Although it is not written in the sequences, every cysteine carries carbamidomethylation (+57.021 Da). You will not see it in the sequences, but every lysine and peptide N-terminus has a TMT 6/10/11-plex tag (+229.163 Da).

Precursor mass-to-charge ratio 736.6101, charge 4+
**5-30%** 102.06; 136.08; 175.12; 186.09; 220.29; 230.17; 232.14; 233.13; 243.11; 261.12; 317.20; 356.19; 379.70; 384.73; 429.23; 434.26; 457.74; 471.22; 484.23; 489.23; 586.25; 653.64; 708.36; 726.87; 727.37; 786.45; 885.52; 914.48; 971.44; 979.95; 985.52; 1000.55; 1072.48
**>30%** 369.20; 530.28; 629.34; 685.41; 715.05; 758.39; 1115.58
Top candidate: GGDAVEVGAPYLDNANVTCEVVDHGR (confidence 0.90)
Calculated monoisotopic mass: 2942.4031 Da; Precursor error: +2.8 ppm; Backbone bonds with an ion: 11 of 25; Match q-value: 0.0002; From protein: Large ribosomal subunit protein bL21 (rplU, A0A6P1ZKK3); Protein positions: 42-67; Residues whose order the peaks leave open: G1-A4, V7-G8, P10-V17, C19-V22
Annotation:
- y1 +R, 175.12
- y2 +G, 232.14
- y3 +H, 369.20
- y4 +D, 484.23
- y8, 971.44
- y9 +T, 1072.48
- y17++, 979.95
- y17+++, 653.64
- b4, 530.28
- b5 +V, 629.34
- b6 +E, 758.39
- b8 +VG, 914.48
- b9 +A, 985.52
- int. PYLD, 489.23
- imm E, 102.06
- imm Y, 136.08
- tag ion, 230.17

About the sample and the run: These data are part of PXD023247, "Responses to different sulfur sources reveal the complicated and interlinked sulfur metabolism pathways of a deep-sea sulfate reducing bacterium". Sample origin: Oceanidesulfovibrio marinus. The sample: run type: fraction series; strain: CS1; material: cells. The proteins had been digested by trypsin. Fragment spectra were generated by HCD and measured on Q Exactive Plus.